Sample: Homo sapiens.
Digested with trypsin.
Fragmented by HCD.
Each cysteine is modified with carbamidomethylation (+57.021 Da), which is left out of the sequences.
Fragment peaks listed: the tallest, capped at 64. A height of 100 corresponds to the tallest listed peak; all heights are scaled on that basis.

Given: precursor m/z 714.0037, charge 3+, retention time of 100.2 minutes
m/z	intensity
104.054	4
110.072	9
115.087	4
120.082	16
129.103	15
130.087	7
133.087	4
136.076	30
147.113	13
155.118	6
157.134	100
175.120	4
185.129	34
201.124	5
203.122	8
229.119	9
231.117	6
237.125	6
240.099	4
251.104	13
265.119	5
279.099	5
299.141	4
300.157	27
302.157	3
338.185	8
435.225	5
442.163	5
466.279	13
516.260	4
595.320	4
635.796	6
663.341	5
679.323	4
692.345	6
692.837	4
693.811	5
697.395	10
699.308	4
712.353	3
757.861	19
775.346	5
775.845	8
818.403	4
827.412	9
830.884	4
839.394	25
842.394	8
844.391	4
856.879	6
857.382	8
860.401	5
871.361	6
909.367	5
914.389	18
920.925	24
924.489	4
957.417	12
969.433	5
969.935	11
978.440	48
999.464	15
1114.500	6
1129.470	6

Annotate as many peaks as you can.
104.054 = Imm-M, 129.103 = y1-H2O, 130.087 = y1-NH3, 136.076 = Imm-Y, 147.113 = y1, 157.134 = a2, 185.129 = b2, 201.124 = internal LD-CO, 229.119 = internal LD, 251.104 = internal DY-CO, 279.099 = internal DY, 300.157 = b3, 442.163 = internal DYY, 466.279 = y3, 516.260 = internal MLRN(deam), 595.320 = y4, 635.796 = y10²⁺, 692.345 = y11²⁺, 699.308 = b12-NH3²⁺, 757.861 = y12²⁺, 827.412 = y6, 830.884 = y13-NH3²⁺, 839.394 = y13²⁺, 920.925 = y14²⁺, 969.433 = y15-H2O²⁺, 969.935 = y15-NH3²⁺, 978.440 = y15²⁺, 999.464 = y8

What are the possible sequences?
ALDYYMLRN(deam)GDTMEYRK
Confidence in the match: 99%

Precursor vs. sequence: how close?
Error in ppm: +6.0 (calculated m/z 713.9994).

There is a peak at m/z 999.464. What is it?
mz=999.464; ion=y8; description=the last 8 residues (GDTMEYRK), charge 1+

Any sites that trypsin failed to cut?
2 in total, after R8 and R16.

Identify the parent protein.
Talin-1 (TLN1, Q9Y490), residues 67 to 83.